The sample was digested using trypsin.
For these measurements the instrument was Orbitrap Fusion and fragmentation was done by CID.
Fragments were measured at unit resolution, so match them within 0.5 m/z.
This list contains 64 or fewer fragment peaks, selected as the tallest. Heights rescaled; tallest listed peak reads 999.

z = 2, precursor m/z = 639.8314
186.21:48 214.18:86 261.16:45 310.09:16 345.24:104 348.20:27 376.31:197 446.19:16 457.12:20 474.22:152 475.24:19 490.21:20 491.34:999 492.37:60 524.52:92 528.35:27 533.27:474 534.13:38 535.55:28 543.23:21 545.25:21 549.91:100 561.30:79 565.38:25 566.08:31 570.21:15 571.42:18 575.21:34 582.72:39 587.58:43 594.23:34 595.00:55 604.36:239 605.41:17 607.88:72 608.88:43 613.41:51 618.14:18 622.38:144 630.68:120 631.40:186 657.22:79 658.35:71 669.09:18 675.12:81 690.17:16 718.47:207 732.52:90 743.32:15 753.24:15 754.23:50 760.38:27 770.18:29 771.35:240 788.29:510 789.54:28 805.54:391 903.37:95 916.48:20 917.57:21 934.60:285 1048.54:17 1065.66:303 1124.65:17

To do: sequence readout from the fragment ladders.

The precursor at m/z 639.8314 with charge 2+ has a neutral mass of 1277.648 Da.

y series, read from the C-terminus, starting from water plus a proton (19.018):
y1 376.31: +357.29 = K(+229.16)
y2 491.34: +115.03 = D
y3 604.36: +113.02 = L/I
y4 718.47: +114.11 = N
y5 805.54: +87.07 = S
y6 934.60: +129.06 = E
y7 1065.66: +131.06 = M
Gap from the last y ion to MH+: 213.00 = possibly G + R, or N + V

In the b series, reading runs from the N-terminus and begins at a proton (1.007):
b2 214.18: +213.17 = possibly G + R, or N + V
b3 345.24: +131.06 = M
b4 474.22: +128.98 = E
b5 561.30: +87.08 = S
b7 788.29: +226.99 = possibly A + R, or L/I + N, or Q + V
b8 903.37: +115.08 = D
From: last b ion; to: whole peptide (MH+ - H2O); difference: 357.27 = K(+229.16)

Reading, N- to C-terminus: [213.17 Da]MESNLDK(+229.16) (unresolved stretches are given as masses). L is written for L/I.

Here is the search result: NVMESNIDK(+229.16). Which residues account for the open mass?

NV weighs 213.111, for the gap of 213.17.
Calculated mass 1277.649 Da; observed 1277.648 Da.

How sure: 99%
Matched peaks:
376.31  y1
491.34  y2
604.36  y3
718.47  y4
805.54  y5
934.60  y6
1065.66  y7
533.27  y7 2+
214.18  b2
345.24  b3
474.22  b4
561.30  b5
788.29  b7
903.37  b8
917.57  y6-NH3
524.52  y7-H2O 2+
543.23  b5-H2O
657.22  b6-H2O
771.35  b7-NH3
186.21  a2
760.38  a7
630.68  precursor-H2O 2+
475.24  b4 isotope
492.37  y2 isotope
605.41  y3 isotope